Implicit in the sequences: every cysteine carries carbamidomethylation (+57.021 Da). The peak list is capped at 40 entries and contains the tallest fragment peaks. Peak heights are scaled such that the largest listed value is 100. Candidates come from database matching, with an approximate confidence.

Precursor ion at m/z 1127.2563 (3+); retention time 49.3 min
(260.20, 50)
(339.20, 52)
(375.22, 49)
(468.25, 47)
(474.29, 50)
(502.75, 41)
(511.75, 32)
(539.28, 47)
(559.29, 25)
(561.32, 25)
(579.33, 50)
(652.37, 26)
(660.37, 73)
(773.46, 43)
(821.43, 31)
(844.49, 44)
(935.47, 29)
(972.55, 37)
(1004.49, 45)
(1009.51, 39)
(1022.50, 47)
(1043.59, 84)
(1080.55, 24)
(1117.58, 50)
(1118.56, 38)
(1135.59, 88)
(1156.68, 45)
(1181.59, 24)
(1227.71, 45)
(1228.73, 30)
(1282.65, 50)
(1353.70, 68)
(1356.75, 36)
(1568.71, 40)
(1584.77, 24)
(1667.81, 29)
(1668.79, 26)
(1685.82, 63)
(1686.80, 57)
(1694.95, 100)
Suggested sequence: HLQTVNQNSIFACATPLQEALAQALWVDIK - 99%
Mods: only the fixed ones; Elemental formula: C151H239N41O45S; Theoretical neutral mass: 3378.7394 Da; Precursor error: +2.3 ppm; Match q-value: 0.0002; Neutral mass: 3378.747 Da
What each peak is:
  260.20 y2
  339.20 int. PLQ
  375.22 y3
  468.25 int. PLQE
  474.29 y4
  502.75 b9-H2O^2
  511.75 b9^2
  539.28 int. PLQEA
  559.29 b10-H2O^2
  561.32 b5-H2O
  579.33 b5
  652.37 int. PLQEAL
  660.37 y5
  773.46 y6
  821.43 b7
  844.49 y7
  935.47 b8
  972.55 y8
  1004.49 b9-H2O
  1022.50 b9
  1043.59 y9
  1117.58 b10-H2O
  1118.56 b10-NH3
  1135.59 b10
  1156.68 y10
  1227.71 y11
  1282.65 b11
  1353.70 b12
  1356.75 y12
  1584.77 b14
  1668.79 b15-NH3
  1685.82 b15
  1694.95 y15

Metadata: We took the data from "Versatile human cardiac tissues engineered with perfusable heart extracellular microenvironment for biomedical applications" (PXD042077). The sample was obtained from Sus scrofa domesticus. Sample conditions: material: decellularized heart extracellular matrix hydrogel. Cleaved with trypsin. Note that the data were acquired on Q Exactive HF with HCD fragmentation.